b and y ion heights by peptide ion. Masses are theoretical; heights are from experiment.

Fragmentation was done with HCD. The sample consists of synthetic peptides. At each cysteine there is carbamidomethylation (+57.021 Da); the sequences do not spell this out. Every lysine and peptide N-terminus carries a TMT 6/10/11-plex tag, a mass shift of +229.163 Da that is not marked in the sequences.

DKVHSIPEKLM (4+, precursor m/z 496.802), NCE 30
150.058,3 = y_1; 263.142,5 = y_2; 313.532,21 = b_4 3+
342.543,46 = b_5 3+; 345.197,1 = b_1; 351.731,1 = b_2 2+
380.238,9 = b_6 3+; 401.265,17 = b_3 2+; 423.751,63 = y_5 2+
455.603,2 = b_8 3+; 469.795,32 = b_4 2+; 480.293,2 = y_6 2+
513.311,100 = b_5 2+; 569.853,55 = b_6 2+; 574.689,20 = b_9 3+
612.383,6 = b_10 3+; 618.379,1 = b_7 2+; 620.400,12 = y_3
749.443,8 = y_4; 846.496,44 = y_5

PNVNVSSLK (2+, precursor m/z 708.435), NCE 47
327.223,4 = b_1; 376.276,73 = y_1; 441.266,100 = b_2
489.360,21 = y_2; 540.334,39 = b_3; 576.392,18 = y_3
654.377,75 = b_4; 663.424,26 = y_4; 753.446,13 = b_5
762.492,8 = y_5; 840.478,10 = b_6; 876.535,6 = y_6

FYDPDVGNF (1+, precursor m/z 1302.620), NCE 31
377.239,13 = b_1; 540.302,11 = b_2; 648.299,5 = y_6
655.329,100 = b_3; 752.382,1 = b_4; 867.409,38 = b_5
966.477,8 = b_6; 1023.498,4 = b_7; 1137.541,5 = b_8

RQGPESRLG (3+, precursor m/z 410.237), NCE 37
193.639,12 = b_1 2+; 286.179,15 = b_3 2+; 329.680,12 = y_6 2+
345.224,34 = y_3; 386.271,34 = b_1; 399.227,59 = b_5 2+
432.257,100 = y_4; 442.743,45 = b_6 2+; 561.299,72 = y_5
658.352,49 = y_6; 715.373,46 = y_7; 843.432,11 = y_8

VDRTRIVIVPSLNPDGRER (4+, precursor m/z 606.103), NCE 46
175.119,81 = y_1; 259.146,100 = y_4 2+; 286.510,3 = b_5 3+
300.687,3 = b_3 2+; 304.162,18 = y_2; 316.659,2 = y_5 2+
324.205,4 = b_6 3+; 329.239,14 = b_1; 357.228,6 = b_7 3+
365.186,18 = y_6 2+; 394.922,6 = b_8 3+; 422.207,6 = y_7 2+
427.945,4 = b_9 3+; 429.261,11 = b_5 2+; 444.266,31 = b_2
460.296,3 = b_10 3+; 485.803,7 = b_6 2+; 489.307,2 = b_11 3+
517.284,15 = y_4; 535.338,21 = b_7 2+; 570.791,6 = y_10 2+
591.880,21 = b_8 2+; 641.414,7 = b_9 2+; 689.940,4 = b_10 2+
729.364,5 = y_6; 733.456,4 = b_11 2+

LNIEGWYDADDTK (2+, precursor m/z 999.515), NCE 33
343.254,37 = b_1; 376.276,30 = y_1; 457.297,43 = b_2
477.323,100 = y_2; 570.381,27 = b_3; 592.350,43 = y_3
699.424,45 = b_4; 707.377,9 = y_4; 756.445,17 = b_5
778.414,48 = y_5; 893.441,14 = y_6; 942.525,18 = b_6
1056.505,19 = y_7; 1105.588,9 = b_7; 1220.615,23 = b_8
1242.584,5 = y_8; 1291.652,3 = b_9; 1299.605,17 = y_9
1406.679,9 = b_10; 1428.648,9 = y_10; 1521.706,15 = b_11
1541.732,3 = y_11; 1622.754,2 = b_12; 1655.775,5 = y_12

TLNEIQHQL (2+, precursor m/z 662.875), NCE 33
132.102,1 = y_1; 260.160,16 = y_2; 331.218,8 = b_1
397.219,48 = y_3; 444.302,7 = b_2; 525.278,9 = y_4
533.298,52 = b_7 2+; 558.345,11 = b_3; 597.327,73 = b_8 2+
638.362,3 = y_5; 687.387,66 = b_4; 800.472,50 = b_5
881.448,1 = y_7; 928.530,100 = b_6; 1065.589,12 = b_7

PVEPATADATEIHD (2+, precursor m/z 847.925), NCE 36
271.104,100 = y_2; 384.188,15 = y_3; 426.291,6 = b_2
513.230,3 = y_4; 555.334,21 = b_3; 685.315,5 = y_6
824.472,14 = b_6; 895.509,9 = b_7; 1010.536,19 = b_8
1081.573,7 = b_9; 1182.620,3 = b_10; 1311.663,18 = b_11
1424.747,4 = b_12

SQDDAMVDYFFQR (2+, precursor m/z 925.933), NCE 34
175.119,27 = y_1; 303.178,7 = y_2; 317.202,13 = b_1
445.261,11 = b_2; 450.246,6 = y_3; 560.288,33 = b_3
597.314,3 = y_4; 675.315,44 = b_4; 746.352,23 = b_5
760.378,100 = y_5; 875.405,10 = y_6; 877.392,31 = b_6
974.473,3 = y_7; 976.461,13 = b_7; 1091.488,69 = b_8
1105.514,4 = y_8; 1176.551,34 = y_9; 1254.551,15 = b_9
1291.578,21 = y_10; 1401.619,7 = b_10; 1406.604,7 = y_11
1534.663,3 = y_12; 1676.746,3 = b_12

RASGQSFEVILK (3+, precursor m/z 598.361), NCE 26
245.184,1 = y_2 2+; 301.185,1 = b_4 2+; 301.726,3 = y_3 2+
351.260,1 = y_4 2+; 365.214,2 = b_5 2+; 376.276,39 = y_1
408.730,8 = b_6 2+; 482.264,16 = b_7 2+; 489.360,69 = y_2
546.785,83 = b_8 2+; 596.320,100 = b_9 2+; 602.444,47 = y_3
652.862,73 = b_10 2+; 701.512,23 = y_4; 709.404,26 = b_11 2+
729.421,2 = b_5; 816.453,2 = b_6; 830.555,10 = y_5
963.521,3 = b_7; 977.623,1 = y_6; 1092.564,8 = b_8
1191.632,7 = b_9; 1304.716,1 = b_10

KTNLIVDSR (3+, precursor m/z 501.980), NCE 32
175.119,3 = y_1; 262.151,74 = y_2; 294.218,1 = b_1 2+
344.742,1 = b_2 2+; 401.763,5 = b_3 2+; 458.305,11 = b_4 2+
476.246,1 = y_4; 514.847,15 = b_5 2+; 564.381,6 = b_6 2+
589.330,2 = y_5; 621.895,100 = b_7 2+; 665.411,2 = b_8 2+
702.414,1 = y_6; 917.505,1 = y_8